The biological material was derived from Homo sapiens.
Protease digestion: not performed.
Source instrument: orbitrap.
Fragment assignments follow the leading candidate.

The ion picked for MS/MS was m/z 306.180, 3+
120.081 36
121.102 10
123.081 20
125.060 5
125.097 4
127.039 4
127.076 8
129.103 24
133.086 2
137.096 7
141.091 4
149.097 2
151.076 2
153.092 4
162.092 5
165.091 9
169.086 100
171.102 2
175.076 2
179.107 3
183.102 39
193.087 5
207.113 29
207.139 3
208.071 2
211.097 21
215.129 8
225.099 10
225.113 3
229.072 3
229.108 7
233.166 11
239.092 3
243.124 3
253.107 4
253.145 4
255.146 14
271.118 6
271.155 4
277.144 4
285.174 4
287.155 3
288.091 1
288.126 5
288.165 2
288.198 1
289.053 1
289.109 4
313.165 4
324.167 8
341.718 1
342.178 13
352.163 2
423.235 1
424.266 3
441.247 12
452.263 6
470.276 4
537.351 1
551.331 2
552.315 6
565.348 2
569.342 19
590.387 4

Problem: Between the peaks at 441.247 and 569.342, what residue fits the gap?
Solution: Peak-to-peak difference 128.095; matches lysine (K), residue mass 128.095.

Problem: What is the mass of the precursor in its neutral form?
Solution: 915.518 Da = 3 × (m/z − 1.00728).

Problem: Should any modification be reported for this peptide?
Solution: The answer is no.

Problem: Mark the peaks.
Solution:
255.146 → y2 +HV
342.178 → y3 +S
441.247 → y4 +V
569.342 → y5 +K
285.174 → y5^2
341.718 → y6^2 +I
324.167 → y3-H2O
423.235 → y4-H2O
551.331 → y5-H2O
552.315 → y5-NH3
207.113 → a2
452.263 → KVSH internal
120.081 → F immonium

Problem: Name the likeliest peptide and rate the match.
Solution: SFIKVSHV
Probability correct: 0.99
Competing matches: none close